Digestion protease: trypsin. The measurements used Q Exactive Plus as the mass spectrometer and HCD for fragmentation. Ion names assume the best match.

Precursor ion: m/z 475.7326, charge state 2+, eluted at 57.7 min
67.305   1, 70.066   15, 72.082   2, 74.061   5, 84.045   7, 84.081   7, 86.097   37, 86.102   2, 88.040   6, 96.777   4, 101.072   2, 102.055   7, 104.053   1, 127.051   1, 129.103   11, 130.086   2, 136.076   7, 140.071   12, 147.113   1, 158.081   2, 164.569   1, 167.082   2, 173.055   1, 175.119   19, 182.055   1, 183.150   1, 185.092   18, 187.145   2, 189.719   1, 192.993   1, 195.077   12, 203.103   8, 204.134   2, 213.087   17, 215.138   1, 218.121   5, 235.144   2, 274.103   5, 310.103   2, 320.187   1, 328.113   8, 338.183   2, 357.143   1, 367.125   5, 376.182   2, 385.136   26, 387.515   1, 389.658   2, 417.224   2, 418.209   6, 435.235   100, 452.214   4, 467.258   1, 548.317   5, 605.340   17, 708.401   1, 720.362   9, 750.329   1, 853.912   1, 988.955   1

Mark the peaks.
{"70.066": "imm(P)", "74.061": "imm(T)", "84.045": "imm(E-18)", "86.097": "imm(L/I)", "88.040": "imm(D)", "102.055": "a1", "136.076": "imm(Y)", "173.055": "internal-DG", "175.119": "y1", "203.103": "a2", "213.087": "b2-18", "274.103": "internal-TDG", "328.113": "b3-18", "338.183": "y2", "385.136": "b4-18", "417.224": "y3-18", "418.209": "y3-17", "435.235": "y3", "548.317": "y4", "605.340": "y5", "720.362": "y6"}

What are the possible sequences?
ETDGLPYR (very high, 99%)

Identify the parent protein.
Sulfur carrier protein TusA (tusA, P0A892, Escherichia coli), residues 67 to 74.

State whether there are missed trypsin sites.
Count: 0.